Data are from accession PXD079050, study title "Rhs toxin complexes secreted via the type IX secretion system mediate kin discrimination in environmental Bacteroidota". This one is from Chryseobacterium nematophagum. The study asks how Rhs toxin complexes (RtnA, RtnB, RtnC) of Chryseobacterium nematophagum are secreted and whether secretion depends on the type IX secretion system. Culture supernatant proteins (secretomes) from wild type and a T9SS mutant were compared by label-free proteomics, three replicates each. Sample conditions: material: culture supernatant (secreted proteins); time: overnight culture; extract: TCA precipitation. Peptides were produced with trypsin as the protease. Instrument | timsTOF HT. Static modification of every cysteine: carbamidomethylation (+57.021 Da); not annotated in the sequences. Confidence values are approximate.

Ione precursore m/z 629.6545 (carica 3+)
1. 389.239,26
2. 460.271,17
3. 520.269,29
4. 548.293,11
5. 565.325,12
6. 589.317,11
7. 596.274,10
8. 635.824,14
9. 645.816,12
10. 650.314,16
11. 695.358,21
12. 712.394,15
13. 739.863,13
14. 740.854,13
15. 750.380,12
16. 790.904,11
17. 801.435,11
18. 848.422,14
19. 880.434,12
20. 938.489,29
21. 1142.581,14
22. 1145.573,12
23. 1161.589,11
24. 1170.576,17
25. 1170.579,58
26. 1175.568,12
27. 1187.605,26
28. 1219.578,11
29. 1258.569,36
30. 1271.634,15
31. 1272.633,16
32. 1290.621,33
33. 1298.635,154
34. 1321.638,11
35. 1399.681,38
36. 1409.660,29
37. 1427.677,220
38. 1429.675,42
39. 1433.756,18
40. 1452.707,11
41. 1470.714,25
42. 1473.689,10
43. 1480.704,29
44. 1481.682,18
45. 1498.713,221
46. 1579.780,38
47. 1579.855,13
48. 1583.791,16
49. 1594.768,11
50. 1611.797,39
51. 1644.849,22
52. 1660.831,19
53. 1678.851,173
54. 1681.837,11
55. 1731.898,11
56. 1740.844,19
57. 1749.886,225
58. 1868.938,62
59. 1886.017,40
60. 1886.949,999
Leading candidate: HAVTRFPETMQEALEK, probability 99%
Mods: none
Calculated mass: 1885.9356 Da
Intensity explained: 81%
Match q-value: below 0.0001
Protein match: Beta-ketoacyl-[acyl-carrier-protein] synthase III (fabH, A0A3M7TEI9)
Position in protein: 238-253
Taxon: Chryseobacterium nematophagum
Measured neutral mass: 1885.942 Da
Order not shown by the fragments: P7-E8
Matched peaks:
1. 389.239,26 (y3)
2. 460.271,17 (y4)
3. 520.269,29 (b9^2)
4. 548.293,11 (b5-NH3)
5. 565.325,12 (b5)
6. 589.317,11 (y5)
7. 596.274,10 (?)
8. 635.824,14 (?)
9. 645.816,12 (?)
10. 650.314,16 (?)
11. 695.358,21 (b6-NH3)
12. 712.394,15 (b6)
13. 739.863,13 (y12^2)
14. 740.854,13 (b13-H2O^2)
15. 750.380,12 (?)
16. 790.904,11 (?)
17. 801.435,11 (?)
18. 848.422,14 (y7)
19. 880.434,12 (?)
20. 938.489,29 (b8)
21. 1142.581,14 (a10)
22. 1145.573,12 (?)
23. 1161.589,11 (?)
24. 1170.576,17 (b10)
25. 1170.579,58 (?)
26. 1175.568,12 (y10)
27. 1187.605,26 (?)
28. 1219.578,11 (?)
29. 1258.569,36 (?)
30. 1271.634,15 (?)
31. 1272.633,16 (?)
32. 1290.621,33 (?)
33. 1298.635,154 (b11)
34. 1321.638,11 (?)
35. 1399.681,38 (a12)
36. 1409.660,29 (b12-H2O)
37. 1427.677,220 (b12)
38. 1429.675,42 (?)
39. 1433.756,18 (?)
40. 1452.707,11 (?)
41. 1470.714,25 (a13)
42. 1473.689,10 (?)
43. 1480.704,29 (b13-H2O)
44. 1481.682,18 (b13-NH3)
45. 1498.713,221 (b13)
46. 1579.780,38 (y13)
47. 1579.855,13 (?)
48. 1583.791,16 (?)
49. 1594.768,11 (b14-NH3)
50. 1611.797,39 (b14)
51. 1644.849,22 (?)
52. 1660.831,19 (y14-H2O)
53. 1678.851,173 (y14)
54. 1681.837,11 (?)
55. 1731.898,11 (y15-H2O)
56. 1740.844,19 (b15)
57. 1749.886,225 (y15)
58. 1868.938,62 (?)
59. 1886.017,40 (?)
60. 1886.949,999 (precursor)